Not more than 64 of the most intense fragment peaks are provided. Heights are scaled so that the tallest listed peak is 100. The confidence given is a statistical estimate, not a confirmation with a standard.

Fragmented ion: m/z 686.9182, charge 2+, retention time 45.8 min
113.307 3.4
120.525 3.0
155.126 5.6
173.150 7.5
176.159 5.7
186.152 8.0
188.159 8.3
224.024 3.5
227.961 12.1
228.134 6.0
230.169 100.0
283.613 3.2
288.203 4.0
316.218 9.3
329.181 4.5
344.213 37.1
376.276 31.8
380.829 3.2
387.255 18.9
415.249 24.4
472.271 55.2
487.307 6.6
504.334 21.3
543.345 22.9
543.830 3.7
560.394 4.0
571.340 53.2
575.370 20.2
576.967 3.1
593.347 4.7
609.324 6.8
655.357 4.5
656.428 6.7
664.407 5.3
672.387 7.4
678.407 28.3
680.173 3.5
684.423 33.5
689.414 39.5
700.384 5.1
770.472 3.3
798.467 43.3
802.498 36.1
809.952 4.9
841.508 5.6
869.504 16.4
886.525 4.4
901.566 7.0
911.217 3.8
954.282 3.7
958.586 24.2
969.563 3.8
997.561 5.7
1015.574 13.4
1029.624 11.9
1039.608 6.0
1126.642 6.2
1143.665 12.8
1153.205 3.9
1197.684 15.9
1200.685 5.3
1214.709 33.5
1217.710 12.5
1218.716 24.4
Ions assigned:
ion	m/z
y1 +K(+229.16)	376.28
y2 +Q	504.33
y3 +A	575.37
y4 +N	689.41
y5 +L	802.50
y6 +V	901.57
y7 +G	958.59
y8 +A	1029.62
b1 +(+229.16)-N	344.21
b2 +A	415.25
b3 +G	472.27
b4 +V	571.34
b5 +L	684.42
b6 +N	798.47
b7 +A	869.50
b8 +Q	997.56
y2-NH3	487.31
y4-NH3	672.39
a1	316.22
a2	387.26
a4	543.35
a5	656.43
a6	770.47
a7	841.51
a8	969.56
precursor-NH3++	678.41
LN internal	228.13
intact tag	230.17
Top candidate: (+229.16)-NAGVLNAQK(+229.16)
Assignment confidence: 99%
Formula: C54[13C]8H107N15[15N]2O17; Mass error: -1.6 ppm; Share of listed intensity explained: 72%; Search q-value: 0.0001; From protein: GH23568p (parvin, Q9VWD0); Location: 216-224; Measured neutral mass: 1371.822 Da

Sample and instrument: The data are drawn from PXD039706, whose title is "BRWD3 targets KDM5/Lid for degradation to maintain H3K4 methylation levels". This sample is of Drosophila melanogaster origin. Experimental condition: material: embryos; time: 18-24 h after egg laying; extract: anti-HA immunoprecipitation; mixed conditions: BRWD3-HA IP and Oregon-R control IP, 3 replicates each. Proteins were proteolysed with trypsin. Acquisition: HCD on Orbitrap Fusion.